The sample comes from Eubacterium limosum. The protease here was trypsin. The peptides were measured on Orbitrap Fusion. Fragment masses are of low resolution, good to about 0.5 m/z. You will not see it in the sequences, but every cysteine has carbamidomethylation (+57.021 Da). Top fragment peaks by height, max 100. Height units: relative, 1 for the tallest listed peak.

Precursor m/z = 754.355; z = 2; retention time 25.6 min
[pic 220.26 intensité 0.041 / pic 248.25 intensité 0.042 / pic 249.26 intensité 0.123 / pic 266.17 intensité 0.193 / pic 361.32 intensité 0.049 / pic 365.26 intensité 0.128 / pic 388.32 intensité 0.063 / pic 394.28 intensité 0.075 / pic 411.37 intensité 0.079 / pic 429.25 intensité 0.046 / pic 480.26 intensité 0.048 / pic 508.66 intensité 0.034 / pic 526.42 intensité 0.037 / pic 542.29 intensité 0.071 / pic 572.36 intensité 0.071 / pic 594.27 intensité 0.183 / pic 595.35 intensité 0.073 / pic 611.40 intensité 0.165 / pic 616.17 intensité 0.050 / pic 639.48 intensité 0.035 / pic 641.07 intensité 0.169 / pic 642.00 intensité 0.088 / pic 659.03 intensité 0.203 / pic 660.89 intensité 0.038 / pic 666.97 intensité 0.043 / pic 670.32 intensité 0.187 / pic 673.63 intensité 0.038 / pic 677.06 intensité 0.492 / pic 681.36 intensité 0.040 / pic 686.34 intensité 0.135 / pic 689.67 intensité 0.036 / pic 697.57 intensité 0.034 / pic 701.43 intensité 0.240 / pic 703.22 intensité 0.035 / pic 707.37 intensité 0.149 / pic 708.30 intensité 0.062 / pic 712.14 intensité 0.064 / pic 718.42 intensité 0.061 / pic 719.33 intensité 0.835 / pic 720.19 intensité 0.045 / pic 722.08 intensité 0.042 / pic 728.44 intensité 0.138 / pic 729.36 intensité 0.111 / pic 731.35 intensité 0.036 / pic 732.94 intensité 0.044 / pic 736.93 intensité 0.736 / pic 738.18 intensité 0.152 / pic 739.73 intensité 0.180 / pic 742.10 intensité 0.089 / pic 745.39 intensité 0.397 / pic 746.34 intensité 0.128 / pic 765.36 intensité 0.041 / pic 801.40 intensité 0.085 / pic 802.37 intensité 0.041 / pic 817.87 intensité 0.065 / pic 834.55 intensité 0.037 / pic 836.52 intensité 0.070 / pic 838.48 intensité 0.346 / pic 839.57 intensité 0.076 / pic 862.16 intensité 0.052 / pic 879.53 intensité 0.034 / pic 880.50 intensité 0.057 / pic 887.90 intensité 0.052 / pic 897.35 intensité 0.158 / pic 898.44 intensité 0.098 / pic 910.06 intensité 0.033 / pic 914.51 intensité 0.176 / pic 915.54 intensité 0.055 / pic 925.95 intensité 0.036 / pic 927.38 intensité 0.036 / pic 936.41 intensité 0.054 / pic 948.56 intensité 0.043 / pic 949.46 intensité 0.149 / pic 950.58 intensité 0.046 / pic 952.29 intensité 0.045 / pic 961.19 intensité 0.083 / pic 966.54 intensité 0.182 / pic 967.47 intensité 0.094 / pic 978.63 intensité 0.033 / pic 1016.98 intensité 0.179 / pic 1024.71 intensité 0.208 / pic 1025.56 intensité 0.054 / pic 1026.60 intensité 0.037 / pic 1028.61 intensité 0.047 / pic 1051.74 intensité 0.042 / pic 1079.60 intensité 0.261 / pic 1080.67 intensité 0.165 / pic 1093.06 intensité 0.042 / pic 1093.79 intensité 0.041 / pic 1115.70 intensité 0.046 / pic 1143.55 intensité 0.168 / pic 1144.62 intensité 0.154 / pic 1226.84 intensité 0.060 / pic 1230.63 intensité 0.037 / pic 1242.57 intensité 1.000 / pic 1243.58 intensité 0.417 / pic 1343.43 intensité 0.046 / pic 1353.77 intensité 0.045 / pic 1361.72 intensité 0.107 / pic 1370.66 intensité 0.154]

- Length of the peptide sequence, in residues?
  Residue count: 12.

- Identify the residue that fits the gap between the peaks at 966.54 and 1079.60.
  The gap equals 113.06 and corresponds to leucine or isoleucine (L/I), which has a residue mass of 113.08.

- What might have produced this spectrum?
  HQYLQMINDSMK
Reliability: 99%
Not ruled out: none close

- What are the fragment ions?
  365.26 y3, 480.26 y4, 594.27 y5, 707.37 y6, 838.48 y7, 966.54 y8, 1079.60 y9, 1242.57 y10, 1370.66 y11, 266.17 b2, 429.25 b3, 542.29 b4, 670.32 b5, 801.40 b6, 914.51 b7, 1028.61 b8, 1143.55 b9, 1230.63 b10, 1361.72 b11, 948.56 y8-H2O, 949.46 y8-NH3, 677.06 y11-H2O^2, 248.25 b2-H2O, 249.26 b2-NH3, 745.39 p-H2O^2, 595.35 y5 M+1, 708.30 y6 M+1, 802.37 b6 M+1, 839.57 y7 M+1, 915.54 b7 M+1, 950.58 y8-NH3 M+1, 967.47 y8 M+1, 1080.67 y9 M+1, 1144.62 b9 M+1, 1243.58 y10 M+1

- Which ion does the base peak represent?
  Peak at m/z 1242.57, assigned y10: the last 10 residues (YLQMINDSMK), charge 1+.

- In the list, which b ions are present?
  b2, b3, b4, b5, b6, b7, b8, b9, b10 and b11.

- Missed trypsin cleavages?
  Missed cleavages: none.